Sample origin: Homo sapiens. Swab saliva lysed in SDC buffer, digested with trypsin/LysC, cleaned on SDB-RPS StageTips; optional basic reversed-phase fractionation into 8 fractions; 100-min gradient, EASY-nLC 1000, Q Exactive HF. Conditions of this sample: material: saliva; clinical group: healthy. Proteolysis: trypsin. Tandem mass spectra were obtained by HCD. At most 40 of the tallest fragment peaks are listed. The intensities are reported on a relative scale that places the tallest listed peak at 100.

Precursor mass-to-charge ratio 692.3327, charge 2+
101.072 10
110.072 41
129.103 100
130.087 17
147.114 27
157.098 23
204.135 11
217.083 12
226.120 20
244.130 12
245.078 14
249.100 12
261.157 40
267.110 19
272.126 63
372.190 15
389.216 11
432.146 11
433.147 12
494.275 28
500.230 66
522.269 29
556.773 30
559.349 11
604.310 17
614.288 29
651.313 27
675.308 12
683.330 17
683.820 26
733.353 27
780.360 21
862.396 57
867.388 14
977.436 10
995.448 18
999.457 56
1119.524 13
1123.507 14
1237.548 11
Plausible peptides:
#1 GVDLHEQ(+0.98)SQQNK	0.99
Modified residues: deamidation on Q7; Formula: C56H90N18O23; Precursor mass error: +5.9 ppm
What each peak is:
  101.072 imm Q
  110.072 imm H
  129.103 a2
  130.087 y1-17
  147.114 y1
  157.098 b2
  217.083 int. Q(+0.98)S
  244.130 a3
  249.100 int. HE-18
  261.157 y2
  267.110 int. HE
  272.126 b3
  372.190 y3-17
  389.216 y3
  494.275 a5
  500.230 y8^2
  522.269 b5
  556.773 y9^2
  604.310 y5
  614.288 y10^2
  651.313 b6
  683.330 prec-18^2
  683.820 prec-17^2
  733.353 y6
  780.360 b7
  862.396 y7
  867.388 b8
  977.436 b9-18
  995.448 b9
  999.457 y8
  1123.507 b10
  1237.548 b11